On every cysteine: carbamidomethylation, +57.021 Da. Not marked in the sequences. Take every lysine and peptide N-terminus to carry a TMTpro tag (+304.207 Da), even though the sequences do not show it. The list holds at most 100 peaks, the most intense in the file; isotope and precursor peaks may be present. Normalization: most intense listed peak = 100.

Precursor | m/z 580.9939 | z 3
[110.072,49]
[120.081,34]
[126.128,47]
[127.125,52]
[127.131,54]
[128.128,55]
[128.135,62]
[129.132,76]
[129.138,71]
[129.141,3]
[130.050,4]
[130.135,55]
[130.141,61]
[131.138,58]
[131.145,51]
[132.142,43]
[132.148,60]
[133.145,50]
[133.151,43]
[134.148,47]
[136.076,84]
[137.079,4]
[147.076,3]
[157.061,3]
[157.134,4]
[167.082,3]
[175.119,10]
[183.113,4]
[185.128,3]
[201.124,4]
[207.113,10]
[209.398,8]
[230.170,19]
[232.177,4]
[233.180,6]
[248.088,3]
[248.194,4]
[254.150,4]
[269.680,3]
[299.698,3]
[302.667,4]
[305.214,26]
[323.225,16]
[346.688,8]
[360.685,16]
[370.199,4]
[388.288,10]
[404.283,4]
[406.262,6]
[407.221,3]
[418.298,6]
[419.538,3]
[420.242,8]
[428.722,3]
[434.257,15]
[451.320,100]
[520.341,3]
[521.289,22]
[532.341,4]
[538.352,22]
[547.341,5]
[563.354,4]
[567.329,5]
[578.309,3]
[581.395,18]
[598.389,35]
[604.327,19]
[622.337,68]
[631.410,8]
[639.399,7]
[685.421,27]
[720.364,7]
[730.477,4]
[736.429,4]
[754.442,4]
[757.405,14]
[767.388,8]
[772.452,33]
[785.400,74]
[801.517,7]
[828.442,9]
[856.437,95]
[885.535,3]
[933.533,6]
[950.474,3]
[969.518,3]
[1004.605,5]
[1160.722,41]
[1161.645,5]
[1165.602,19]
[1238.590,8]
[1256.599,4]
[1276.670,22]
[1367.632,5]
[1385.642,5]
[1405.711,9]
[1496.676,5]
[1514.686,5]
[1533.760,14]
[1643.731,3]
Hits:
1) TDTYAISSFK (very high, 99%)
Mods: only the fixed ones; Elemental formula: C67[13C]14H127N13[15N]4O24; Monoisotopic mass: 1739.9591 Da; Backbone bonds with an ion: 9 of 9; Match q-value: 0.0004; Protein match: Titin (TTN, A0A9F5I8Y1); Location: 31783-31792; Protein's organism: Python bivittatus
Assignments: immonium F = 120.081, reporter ion = 126.128, reporter ion = 127.125, reporter ion = 127.131, reporter ion = 128.128, reporter ion = 128.135, reporter ion = 129.132, reporter ion = 129.138, reporter ion = 129.141, reporter ion = 130.135, reporter ion = 130.141, reporter ion = 131.138, reporter ion = 131.145, reporter ion = 132.142, reporter ion = 132.148, reporter ion = 133.145, reporter ion = 133.151, reporter ion = 134.148, immonium Y = 136.076, immonium Y isotope = 137.079, internal AI-CO = 157.134, internal IS-H2O = 183.113, internal AI = 185.128, internal IS = 201.124, y2^2+ = 299.698, intact tag = 305.214, b1 = 406.262, y1 = 451.320, b2 = 521.289, y2 = 598.389, b3-H2O = 604.327, b3 = 622.337, y3 = 685.421, y4-H2O = 754.442, a4 = 757.405, b4-H2O = 767.388, y4 = 772.452, b4 = 785.400, a5 = 828.442, b5 = 856.437, y5 = 885.535, b6 = 969.518

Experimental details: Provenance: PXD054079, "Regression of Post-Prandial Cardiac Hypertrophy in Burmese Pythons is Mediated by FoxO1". This sample is of Python bivittatus origin. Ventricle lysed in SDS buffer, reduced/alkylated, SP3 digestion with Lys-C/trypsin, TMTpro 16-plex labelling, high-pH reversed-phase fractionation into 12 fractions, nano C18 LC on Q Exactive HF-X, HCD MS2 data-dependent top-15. Recorded for this sample: material: heart ventricle tissue; mixed: pooled feeding timepoints (TMT multiplex). Proteolysis was carried out with trypsin. Instrument of acquisition: Q Exactive HF-X. The peak lists were processed by MaxQuant, which moves fragments of known charge to their 1+ m/z.